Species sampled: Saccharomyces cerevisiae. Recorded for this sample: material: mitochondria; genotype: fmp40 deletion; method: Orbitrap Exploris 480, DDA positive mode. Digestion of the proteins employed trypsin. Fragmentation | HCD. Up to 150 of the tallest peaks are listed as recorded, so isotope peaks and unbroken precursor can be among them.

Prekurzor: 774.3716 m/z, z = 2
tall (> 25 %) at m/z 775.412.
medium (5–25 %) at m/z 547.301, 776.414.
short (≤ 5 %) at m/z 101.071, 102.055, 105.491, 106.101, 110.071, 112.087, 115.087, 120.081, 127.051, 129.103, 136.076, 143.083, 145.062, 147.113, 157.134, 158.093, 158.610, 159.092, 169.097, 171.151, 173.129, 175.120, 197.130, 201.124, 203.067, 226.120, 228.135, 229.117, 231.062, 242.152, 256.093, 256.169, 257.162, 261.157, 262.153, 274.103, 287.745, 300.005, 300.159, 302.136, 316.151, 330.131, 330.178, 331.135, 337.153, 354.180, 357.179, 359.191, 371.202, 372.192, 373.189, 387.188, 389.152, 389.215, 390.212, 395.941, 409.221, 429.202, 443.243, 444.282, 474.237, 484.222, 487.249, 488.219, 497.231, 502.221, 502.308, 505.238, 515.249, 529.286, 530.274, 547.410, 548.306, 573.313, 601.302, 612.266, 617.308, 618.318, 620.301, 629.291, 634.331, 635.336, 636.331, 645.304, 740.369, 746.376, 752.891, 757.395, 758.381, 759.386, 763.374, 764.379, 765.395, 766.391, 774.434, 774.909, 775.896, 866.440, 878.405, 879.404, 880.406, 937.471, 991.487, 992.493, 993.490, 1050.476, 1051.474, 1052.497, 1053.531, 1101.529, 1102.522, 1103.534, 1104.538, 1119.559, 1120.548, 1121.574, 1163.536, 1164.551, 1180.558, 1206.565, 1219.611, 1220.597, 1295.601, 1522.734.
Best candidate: DDVVQLDEPQFSR, probability 0.99
Mods: none; Chemical formula: C66H102N18O25; Error: +1.5 ppm; Share of listed intensity explained: 14%; Cleavages seen: 10 of 12; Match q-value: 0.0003; Protein match: Mitochondrial import receptor subunit TOM22 (TOM22, P49334); Position in protein: 9-21; Precursor neutral mass: 1546.729 Da; Residues the ladder does not order: P9-Q10
Matched peaks:
y1 +R 175.120
y2 +S 262.153
y3 +F 409.221
y5 +PQ 634.331
y6 +E 763.374
y7 +D 878.405
y8 +L 991.487
b2 +DD 231.062
b3 +V 330.131
b4 +V 429.202
y1-NH3 158.093
y5-NH3 617.308
y6-H2O++ 373.189
y9-H2O 1101.529
y9-NH3 1102.522
y10-NH3++ 601.302
a2 203.067
a3 302.136
QLD internal 357.179
imm(Q) 101.071
imm(E) 102.055
imm(R-NH3) 112.087
imm(F) 120.081
b3 isotope 331.135
y5 isotope 635.336
y6 isotope 764.379
y9-NH3 isotope 1103.534
y9-NH3 2nd isotope 1104.538